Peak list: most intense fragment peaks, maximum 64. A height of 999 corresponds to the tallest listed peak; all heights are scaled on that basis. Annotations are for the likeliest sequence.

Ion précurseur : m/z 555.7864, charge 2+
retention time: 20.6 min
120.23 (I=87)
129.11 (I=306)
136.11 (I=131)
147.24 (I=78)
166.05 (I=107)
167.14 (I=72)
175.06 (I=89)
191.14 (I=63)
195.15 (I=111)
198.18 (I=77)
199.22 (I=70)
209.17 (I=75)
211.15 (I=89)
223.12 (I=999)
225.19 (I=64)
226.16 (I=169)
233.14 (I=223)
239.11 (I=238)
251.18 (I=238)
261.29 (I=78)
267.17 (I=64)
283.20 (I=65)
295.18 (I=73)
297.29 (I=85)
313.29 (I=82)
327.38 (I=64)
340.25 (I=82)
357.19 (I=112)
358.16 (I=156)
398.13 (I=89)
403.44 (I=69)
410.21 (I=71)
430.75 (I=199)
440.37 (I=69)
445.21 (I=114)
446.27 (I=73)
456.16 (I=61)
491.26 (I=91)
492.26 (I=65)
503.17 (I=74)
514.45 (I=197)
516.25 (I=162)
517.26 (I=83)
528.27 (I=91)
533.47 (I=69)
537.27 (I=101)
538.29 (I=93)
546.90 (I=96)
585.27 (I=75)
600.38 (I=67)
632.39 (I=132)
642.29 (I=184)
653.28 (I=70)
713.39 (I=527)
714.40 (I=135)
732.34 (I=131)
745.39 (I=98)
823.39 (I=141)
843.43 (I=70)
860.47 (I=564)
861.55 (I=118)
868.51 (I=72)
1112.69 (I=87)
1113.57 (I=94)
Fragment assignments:
| m/z | ion |
|---|---|
| 120.23 | immonium F |
| 129.11 | y1-H2O |
| 136.11 | immonium Y |
| 147.24 | y1 |
| 223.12 | a2 |
| 233.14 | b2-H2O |
| 251.18 | b2 |
| 261.29 | y3 |
| 340.25 | y4-H2O |
| 357.19 | y7++ |
| 358.16 | y4 |
| 398.13 | b3 |
| 430.75 | y8++ |
| 514.45 | y5 |
| 546.90 | p-H2O++ |
| 642.29 | y6 |
| 713.39 | y7 |
| 714.40 | y7 isotope |
| 843.43 | y8-NH3 |
| 860.47 | y8 |
| 861.55 | y8 isotope |
Likeliest peptide: SYFAQRPGGK
Estimated probability: 0.99
Next best: none close
Mods: none
Calculated monoisotopic mass: 1109.5618 Da
Share of listed intensity explained: 54%
Cleavages seen: 7 of 9
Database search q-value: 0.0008
Protein's organism: Homo sapiens
Stretches of unproven order: S1-Y2

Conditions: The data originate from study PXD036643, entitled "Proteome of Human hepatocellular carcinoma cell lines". Sample source (organism): Homo sapiens. Recorded for this sample: run type: fraction series; strain: HCCLM3; material: cultured cells; health: hepatocellular carcinoma; medium: DMEM with 10% fetal bovine serum; extract: whole-cell lysate tryptic peptides, high-pH reversed-phase fractionated; fraction: 4. Peptides were produced with trypsin as the protease. The measurements used Q Exactive HF as the mass spectrometer and HCD for fragmentation. Low-resolution MS/MS; allow 0.5 m/z on fragment masses.